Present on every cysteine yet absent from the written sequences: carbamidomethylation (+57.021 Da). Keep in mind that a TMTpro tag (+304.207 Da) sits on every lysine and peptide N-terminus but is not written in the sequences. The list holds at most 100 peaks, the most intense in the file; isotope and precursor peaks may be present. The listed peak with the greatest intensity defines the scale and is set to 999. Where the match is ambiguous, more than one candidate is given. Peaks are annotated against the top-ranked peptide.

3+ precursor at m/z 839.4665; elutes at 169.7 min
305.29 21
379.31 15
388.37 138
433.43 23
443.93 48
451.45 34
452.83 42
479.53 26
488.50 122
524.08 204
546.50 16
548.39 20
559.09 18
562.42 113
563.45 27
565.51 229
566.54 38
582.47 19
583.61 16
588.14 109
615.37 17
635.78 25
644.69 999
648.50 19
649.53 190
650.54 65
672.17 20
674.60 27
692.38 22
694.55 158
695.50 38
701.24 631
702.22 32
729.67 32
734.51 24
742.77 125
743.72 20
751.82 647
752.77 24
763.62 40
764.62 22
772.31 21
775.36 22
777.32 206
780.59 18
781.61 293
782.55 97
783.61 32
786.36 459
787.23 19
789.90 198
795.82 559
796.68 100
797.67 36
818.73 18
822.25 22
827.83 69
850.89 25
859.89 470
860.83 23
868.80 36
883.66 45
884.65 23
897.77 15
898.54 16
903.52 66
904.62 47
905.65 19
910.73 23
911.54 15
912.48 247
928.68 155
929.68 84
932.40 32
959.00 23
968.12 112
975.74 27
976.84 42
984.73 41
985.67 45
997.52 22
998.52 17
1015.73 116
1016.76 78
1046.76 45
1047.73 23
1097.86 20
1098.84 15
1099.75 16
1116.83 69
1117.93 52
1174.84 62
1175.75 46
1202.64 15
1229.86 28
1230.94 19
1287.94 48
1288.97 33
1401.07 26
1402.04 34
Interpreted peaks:
565.51 → y2
694.55 → y3
781.61 → y4
928.68 → y5
1015.73 → y6
1116.83 → y7
1229.86 → y8
433.43 → b1
546.50 → b2
674.60 → b3
388.37 → b4(2+)
975.74 → b6
488.50 → b6(2+)
1046.76 → b7
524.08 → b7(2+)
1174.84 → b8
588.14 → b8(2+)
1287.94 → b9
644.69 → b9(2+)
1401.07 → b10
701.24 → b10(2+)
751.82 → b11(2+)
868.80 → b13(2+)
912.48 → b14(2+)
976.84 → b15(2+)
910.73 → y5-H2O
742.77 → b11-H2O(2+)
786.36 → b12-H2O(2+)
859.89 → b13-H2O(2+)
566.54 → y2 isotope
695.50 → y3 isotope
782.55 → y4 isotope
911.54 → y5-H2O isotope
929.68 → y5 isotope
1016.76 → y6 isotope
1047.73 → b7 isotope
1117.93 → y7 isotope
1175.75 → b8 isotope
1230.94 → y8 isotope
1288.97 → b9 isotope
Plausible peptides:
  QIQTEAAQLLTSFSEKN, probability 0.90
PTMs: only the fixed ones
Mass error: -0.1 ppm
Intensity explained: 67%
Backbone bonds with an ion: 14 of 16
Species: Homo sapiens
Residues whose order the peaks leave open: E5-A6, K16-N17

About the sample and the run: The sample was sourced from Homo sapiens. Digestion: trypsin. The instrument was Orbitrap Eclipse, and the fragmentation method was CID. MS2 resolution: low (0.5 m/z tolerance).